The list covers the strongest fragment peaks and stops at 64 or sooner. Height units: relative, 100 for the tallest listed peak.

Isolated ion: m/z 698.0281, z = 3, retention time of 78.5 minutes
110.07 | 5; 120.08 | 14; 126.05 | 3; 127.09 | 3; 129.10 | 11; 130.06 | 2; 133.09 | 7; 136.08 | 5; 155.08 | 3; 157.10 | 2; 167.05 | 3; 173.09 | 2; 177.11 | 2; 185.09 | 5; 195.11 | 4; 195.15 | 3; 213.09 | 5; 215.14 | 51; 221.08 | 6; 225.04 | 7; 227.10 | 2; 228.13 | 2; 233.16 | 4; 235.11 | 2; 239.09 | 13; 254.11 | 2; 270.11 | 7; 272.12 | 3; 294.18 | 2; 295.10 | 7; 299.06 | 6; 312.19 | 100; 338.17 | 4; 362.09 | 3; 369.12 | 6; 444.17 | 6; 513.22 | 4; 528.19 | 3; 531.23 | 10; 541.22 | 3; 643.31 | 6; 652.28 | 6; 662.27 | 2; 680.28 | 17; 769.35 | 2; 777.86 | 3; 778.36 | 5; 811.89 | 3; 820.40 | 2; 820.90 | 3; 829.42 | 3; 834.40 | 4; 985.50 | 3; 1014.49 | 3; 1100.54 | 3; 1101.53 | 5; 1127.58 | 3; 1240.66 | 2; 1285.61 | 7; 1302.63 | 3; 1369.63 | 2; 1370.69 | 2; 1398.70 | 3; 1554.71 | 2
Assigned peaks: y2 (215.14), y3 (312.19), b2 (155.08), b3 (270.11), b6 (541.22), b13 (1369.63), b15 (1554.71), b15++ (777.86), b16++ (834.40), y3-H2O (294.18), b15-NH3++ (769.35), a2 (127.09), internal PS-CO (157.10), internal PS (185.09), internal PP (195.11), internal PD (213.09), internal NL (228.13), internal PSS-H2O (254.11), internal PSS (272.12), immonium F (120.08), b15++ iso1 (778.36)
Call: GPDPSSPAFRIEDANLIPPV 0.90
Modifications: none
Precursor mass error: -0.6 ppm
Matched intensity: 53%
Source protein: Thrombospondin-1 (THBS1, P07996)
Position in protein: 51-70
Precursor neutral mass: 2091.062 Da

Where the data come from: Sample: Homo sapiens. Recorded for this sample: material: tumor tissue; clinical group: clear cell renal cell carcinoma; extract: HLA class II peptides (Tü39 and L243 immunoprecipitation). The samples were not digested with a protease. MS2 spectra: HCD, acquired on LTQ Orbitrap.